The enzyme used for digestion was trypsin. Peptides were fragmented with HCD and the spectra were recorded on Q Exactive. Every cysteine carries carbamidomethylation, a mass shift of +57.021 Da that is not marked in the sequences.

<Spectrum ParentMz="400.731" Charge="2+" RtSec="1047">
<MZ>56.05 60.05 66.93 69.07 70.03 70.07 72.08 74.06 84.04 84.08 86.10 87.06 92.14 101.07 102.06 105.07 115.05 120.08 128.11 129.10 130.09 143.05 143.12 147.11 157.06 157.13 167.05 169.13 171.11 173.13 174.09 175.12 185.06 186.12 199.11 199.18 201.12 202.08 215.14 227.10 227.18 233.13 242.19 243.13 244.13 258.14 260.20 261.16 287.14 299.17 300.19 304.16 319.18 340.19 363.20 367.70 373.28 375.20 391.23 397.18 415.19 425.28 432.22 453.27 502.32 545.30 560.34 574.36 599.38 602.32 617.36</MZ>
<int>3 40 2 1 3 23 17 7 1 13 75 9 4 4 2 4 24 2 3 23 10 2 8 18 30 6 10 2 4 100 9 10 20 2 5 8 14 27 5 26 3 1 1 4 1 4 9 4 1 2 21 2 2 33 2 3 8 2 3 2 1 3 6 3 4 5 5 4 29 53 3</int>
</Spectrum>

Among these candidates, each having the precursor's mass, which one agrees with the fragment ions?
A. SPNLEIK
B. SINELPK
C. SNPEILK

C
b and y ion matches: 3 for A, 2 for B and 7 for C.

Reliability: 95%
Fragment annotation: 60.05 [a1], 70.07 [imm. P], 84.04 [imm. E-H2O], 84.08 [imm. K-NH3], 86.10 [imm. L/I], 87.06 [imm. N], 102.06 [imm. E], 129.10 [y1-H2O], 130.09 [y1-NH3], 147.11 [y1], 174.09 [a2], 185.06 [b2-NH3], 202.08 [b2], 242.19 [y2-H2O], 260.20 [y2], 300.19 [y5²⁺], 340.19 [internal-PEI], 373.28 [y3], 453.27 [internal-PEIL], 502.32 [y4], 599.38 [y5]